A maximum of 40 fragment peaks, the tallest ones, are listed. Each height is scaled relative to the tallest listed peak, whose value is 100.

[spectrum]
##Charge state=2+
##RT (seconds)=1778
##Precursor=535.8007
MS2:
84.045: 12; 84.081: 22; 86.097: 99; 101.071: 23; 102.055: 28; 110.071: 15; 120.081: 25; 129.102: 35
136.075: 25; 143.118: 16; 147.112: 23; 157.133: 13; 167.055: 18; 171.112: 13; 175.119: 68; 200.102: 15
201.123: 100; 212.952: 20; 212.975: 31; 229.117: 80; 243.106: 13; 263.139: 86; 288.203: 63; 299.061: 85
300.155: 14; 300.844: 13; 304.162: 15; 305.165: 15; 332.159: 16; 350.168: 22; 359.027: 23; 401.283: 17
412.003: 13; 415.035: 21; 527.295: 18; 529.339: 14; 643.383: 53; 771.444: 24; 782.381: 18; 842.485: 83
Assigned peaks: y1 +R (175.12), y2 +L (288.20), y3 +L (401.28), y4 +Q (529.34), y5 +N (643.38), y6 +Q (771.44), y7 +A (842.49), b2 +VE (229.12), b3 +A (300.16), a2 (201.12), parent-NH3++ (527.30), internal AQ (200.10), internal QN (243.11), Imm-E-H2O (84.05), Imm-L/I (86.10), Imm-Q (101.07), Imm-E (102.06)
Suggested sequence: VEAQNQLLR
Estimated probability: 0.99
Modified residues: none; Protein match: Dysferlin (DYSF, A6QQP7); Protein's organism: Bos taurus; Precursor neutral mass: 1069.587 Da; Residues the ladder does not order: V1-E2

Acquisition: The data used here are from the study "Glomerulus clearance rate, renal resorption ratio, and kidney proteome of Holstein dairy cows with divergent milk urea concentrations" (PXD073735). This sample is of Bos taurus origin. Recorded for this sample: strain: German Holstein; material: kidney cortex and medulla; medium: total mixed ration, 15% crude protein. Digestion enzyme: trypsin. Instrument for these spectra: Q Exactive HF.